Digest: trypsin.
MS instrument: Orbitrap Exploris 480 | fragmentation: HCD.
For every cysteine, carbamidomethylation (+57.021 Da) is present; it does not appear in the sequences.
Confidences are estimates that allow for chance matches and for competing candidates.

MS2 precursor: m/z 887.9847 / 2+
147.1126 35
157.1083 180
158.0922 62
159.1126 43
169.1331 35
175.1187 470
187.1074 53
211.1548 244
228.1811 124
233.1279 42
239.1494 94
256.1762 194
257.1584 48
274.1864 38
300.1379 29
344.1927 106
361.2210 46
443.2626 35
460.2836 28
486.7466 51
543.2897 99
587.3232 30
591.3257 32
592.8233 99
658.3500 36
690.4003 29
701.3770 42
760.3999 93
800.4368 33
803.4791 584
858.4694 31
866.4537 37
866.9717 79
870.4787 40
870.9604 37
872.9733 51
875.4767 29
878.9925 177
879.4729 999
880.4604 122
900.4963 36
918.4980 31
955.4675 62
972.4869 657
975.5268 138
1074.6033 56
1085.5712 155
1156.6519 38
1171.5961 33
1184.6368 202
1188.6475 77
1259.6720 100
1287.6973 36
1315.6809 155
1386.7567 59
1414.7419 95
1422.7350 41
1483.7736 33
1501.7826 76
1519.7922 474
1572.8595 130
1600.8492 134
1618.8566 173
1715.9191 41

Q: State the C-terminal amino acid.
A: That is arginine (R).

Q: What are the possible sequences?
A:
  RVPYANVGDLVMVSVR (almost certain)

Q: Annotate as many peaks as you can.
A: 175.1187: y(1) | 274.1864: y(2) | 361.2210: y(3) | 460.2836: y(4) | 591.3257: y(5) | 690.4003: y(6) | 803.4791: y(7) | 918.4980: y(8) | 975.5268: y(9) | 1074.6033: y(10) | 1188.6475: y(11) | 1259.6720: y(12) | 1422.7350: y(13) | 1519.7922: y(14) | 760.3999: y(14) 2+ | 1618.8566: y(15) | 256.1762: b(2) | 587.3232: b(5) | 701.3770: b(6) | 800.4368: b(7) | 972.4869: b(9) | 486.7466: b(9) 2+ | 1085.5712: b(10) | 543.2897: b(10) 2+ | 1184.6368: b(11) | 592.8233: b(11) 2+ | 1315.6809: b(12) | 658.3500: b(12) 2+ | 1414.7419: b(13) | 1501.7826: b(14) | 1600.8492: b(15) | 157.1083: y(1)-H2O | 158.0922: y(1)-NH3 | 257.1584: y(2)-NH3 | 344.1927: y(3)-NH3 | 443.2626: y(4)-NH3 | 900.4963: y(8)-H2O | 239.1494: b(2)-NH3 | 955.4675: b(9)-NH3 | 1483.7736: b(14)-H2O | 228.1811: a(2) | 1156.6519: a(11) | 1386.7567: a(13) | 1572.8595: a(15) | 879.4729: p-NH3 2+ | 159.1126: internal-VS-CO | 187.1074: internal-VS